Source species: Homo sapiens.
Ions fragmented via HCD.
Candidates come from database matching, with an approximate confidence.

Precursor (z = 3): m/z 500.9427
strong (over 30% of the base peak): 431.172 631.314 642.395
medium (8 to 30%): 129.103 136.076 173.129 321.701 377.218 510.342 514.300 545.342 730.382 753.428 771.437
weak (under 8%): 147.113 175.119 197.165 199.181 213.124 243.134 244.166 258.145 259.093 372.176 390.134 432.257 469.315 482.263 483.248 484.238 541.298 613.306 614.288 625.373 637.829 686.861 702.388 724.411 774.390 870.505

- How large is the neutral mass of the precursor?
  In daltons, 1499.806, from (m/z − 1.00728) × 3.

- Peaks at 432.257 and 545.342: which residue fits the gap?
  The gap amounts to 113.085; the matching residue is leucine or isoleucine (L/I) at residue mass 113.084.

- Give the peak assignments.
  * 129.10 = y1-H2O
* 147.11 = y1
* 243.13 = IE internal
* 258.15 = y2-H2O
* 259.09 = EE internal
* 321.70 = y5²⁺
* 372.18 = IEE internal
* 377.22 = y6-H2O²⁺
* 390.13 = EEM internal
* 432.26 = y3
* 482.26 = b4-H2O
* 483.25 = b4-NH3
* 545.34 = y4
* 613.31 = b5-H2O
* 614.29 = b5-NH3
* 625.37 = y5-NH3
* 631.31 = b5
* 642.40 = y5
* 686.86 = y11²⁺
* 702.39 = a6
* 730.38 = b6
* 753.43 = y6-H2O
* 771.44 = y6
* 870.51 = y7

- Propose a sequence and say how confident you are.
  1. KIEEMVEPLREK: firm, 99%

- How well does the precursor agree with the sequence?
  That is an error of +3.0 ppm, since the calculated m/z is 500.9412.

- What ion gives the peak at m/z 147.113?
  The peak at m/z 147.113 belongs to y1, i.e. the last residue (K), charge 1+.

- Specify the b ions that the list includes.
  b5 and b6.